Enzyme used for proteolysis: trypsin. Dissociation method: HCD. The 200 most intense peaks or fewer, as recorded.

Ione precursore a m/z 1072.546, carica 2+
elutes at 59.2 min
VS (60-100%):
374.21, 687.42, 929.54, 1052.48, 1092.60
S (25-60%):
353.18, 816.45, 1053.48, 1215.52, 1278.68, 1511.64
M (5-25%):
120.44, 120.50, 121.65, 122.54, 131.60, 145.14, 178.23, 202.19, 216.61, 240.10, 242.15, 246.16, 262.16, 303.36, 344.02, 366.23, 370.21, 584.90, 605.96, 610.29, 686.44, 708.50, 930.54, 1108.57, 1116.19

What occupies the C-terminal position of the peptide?
It is arginine (R).

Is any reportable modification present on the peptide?
Yes, the following: cyclisation to pyroglutamate on the N-terminus.

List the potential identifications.
(pyro)-QQLQQEQWYLESLIQAR
Conf.: 99%

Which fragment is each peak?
[(246.16, "y2 +AR"), (374.21, "y3 +Q"), (687.42, "y6 +SLI"), (816.45, "y7 +E"), (929.54, "y8 +L"), (1092.60, "y9 +Y"), (1278.68, "y10 +W"), (240.10, "b2 +(pyro)-QQ"), (353.18, "b3 +L"), (1052.48, "b8"), (1215.52, "b9 +Y"), (242.15, "QL internal"), (370.21, "QLQ internal"), (930.54, "y8 isotope"), (1053.48, "b8 isotope")]